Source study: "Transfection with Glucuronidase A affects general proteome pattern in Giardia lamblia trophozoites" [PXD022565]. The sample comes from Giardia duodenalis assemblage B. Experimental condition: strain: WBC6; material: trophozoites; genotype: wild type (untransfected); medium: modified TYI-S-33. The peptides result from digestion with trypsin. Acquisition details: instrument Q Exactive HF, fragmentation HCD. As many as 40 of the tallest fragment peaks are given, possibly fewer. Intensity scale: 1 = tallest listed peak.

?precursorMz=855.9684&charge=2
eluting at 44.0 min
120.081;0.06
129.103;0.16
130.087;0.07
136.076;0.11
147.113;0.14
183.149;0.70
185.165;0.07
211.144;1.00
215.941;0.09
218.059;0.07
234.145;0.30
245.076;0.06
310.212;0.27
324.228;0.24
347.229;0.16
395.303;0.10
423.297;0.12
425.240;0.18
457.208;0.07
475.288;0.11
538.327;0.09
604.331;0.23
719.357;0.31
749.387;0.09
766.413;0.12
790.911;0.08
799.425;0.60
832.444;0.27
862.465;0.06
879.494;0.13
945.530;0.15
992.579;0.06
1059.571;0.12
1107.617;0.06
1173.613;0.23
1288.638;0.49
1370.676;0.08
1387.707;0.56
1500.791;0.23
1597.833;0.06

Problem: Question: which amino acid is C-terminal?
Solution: Lysine, i.e. K.

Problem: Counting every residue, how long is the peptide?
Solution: The peptide is 15 residues long.

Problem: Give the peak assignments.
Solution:
- 129.10: y(1)-H2O
- 130.09: y(1)-NH3
- 147.11: y(1)
- 183.15: a(2)
- 211.14: b(2)
- 234.15: y(2)
- 245.08: DE internal
- 310.21: PIV internal
- 324.23: b(3)
- 347.23: y(3)
- 395.30: a(4)
- 423.30: b(4)
- 425.24: PIVD internal
- 457.21: DNNL internal
- 475.29: y(4)
- 538.33: b(5)
- 604.33: y(5)
- 719.36: y(6)
- 749.39: b(7)-NH3
- 766.41: b(7)
- 790.91: y(14)-NH3²⁺
- 799.43: y(14)²⁺
- 832.44: y(7)
- 862.47: b(8)-NH3
- 879.49: b(8)
- 945.53: y(8)
- 992.58: b(9)
- 1059.57: y(9)
- 1173.61: y(10)
- 1288.64: y(11)
- 1370.68: y(12)-NH3
- 1387.71: y(12)
- 1500.79: y(13)
- 1597.83: y(14)

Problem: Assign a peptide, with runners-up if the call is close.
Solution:
1. IPIVDNNLIDEQLSK	very strong

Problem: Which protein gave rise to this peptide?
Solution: LSU ribosomal protein L7 (QR46_0453, A0A132NZG5), residues 156 to 170.

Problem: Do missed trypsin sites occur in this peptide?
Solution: It has none.